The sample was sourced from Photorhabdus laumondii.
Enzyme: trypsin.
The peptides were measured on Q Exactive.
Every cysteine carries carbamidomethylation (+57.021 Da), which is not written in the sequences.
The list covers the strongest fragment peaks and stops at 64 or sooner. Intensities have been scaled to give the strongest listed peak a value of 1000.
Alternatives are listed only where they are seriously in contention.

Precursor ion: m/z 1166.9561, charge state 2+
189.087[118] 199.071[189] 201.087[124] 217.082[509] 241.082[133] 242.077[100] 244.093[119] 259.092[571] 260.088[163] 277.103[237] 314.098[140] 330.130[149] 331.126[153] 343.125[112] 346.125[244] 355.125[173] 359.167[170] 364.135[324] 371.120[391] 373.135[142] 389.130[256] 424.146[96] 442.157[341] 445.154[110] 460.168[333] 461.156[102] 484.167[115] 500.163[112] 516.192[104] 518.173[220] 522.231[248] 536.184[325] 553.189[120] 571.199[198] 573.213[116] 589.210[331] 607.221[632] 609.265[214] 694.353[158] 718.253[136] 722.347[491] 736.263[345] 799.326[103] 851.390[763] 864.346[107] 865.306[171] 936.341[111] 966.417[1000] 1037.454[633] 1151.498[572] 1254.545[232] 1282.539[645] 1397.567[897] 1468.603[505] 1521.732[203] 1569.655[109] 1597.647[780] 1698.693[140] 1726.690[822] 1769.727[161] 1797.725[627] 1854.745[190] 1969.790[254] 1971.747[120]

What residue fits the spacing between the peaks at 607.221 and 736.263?
Observed 129.042, residue mass 129.043, matched to glutamate (E).

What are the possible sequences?
SRDYSLEDANMDAEEAGDSEE
Estimated confidence: confident, 99%
Other possibilities: none

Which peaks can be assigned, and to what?
m/z 277.103: y2
m/z 364.135: y3
m/z 536.184: y5
m/z 607.221: y6
m/z 736.263: y7
m/z 865.306: y8
m/z 936.341: y9
m/z 359.167: b3
m/z 522.231: b4
m/z 609.265: b5
m/z 722.347: b6
m/z 851.390: b7
m/z 966.417: b8
m/z 1037.454: b9
m/z 1151.498: b10
m/z 1282.539: b11
m/z 1397.567: b12
m/z 1468.603: b13
m/z 1597.647: b14
m/z 799.326: b14²⁺
m/z 1726.690: b15
m/z 1797.725: b16
m/z 1854.745: b17
m/z 1969.790: b18
m/z 259.092: y2-H2O
m/z 346.125: y3-H2O
m/z 461.156: y4-H2O
m/z 518.173: y5-H2O
m/z 589.210: y6-H2O
m/z 718.253: y7-H2O
m/z 694.353: a6
m/z 1254.545: a11
m/z 1569.655: a14
m/z 1698.693: a15
m/z 1769.727: a16
m/z 189.087: int SE-CO
m/z 199.071: int SE-H2O
m/z 201.087: int AE
m/z 217.082: int SE
m/z 242.077: int GDS-H2O
m/z 244.093: int AGD
m/z 260.088: int GDS
m/z 330.130: int AEE
m/z 331.126: int AGDS
m/z 373.135: int EAGD
m/z 389.130: int GDSE
m/z 445.154: int DAEE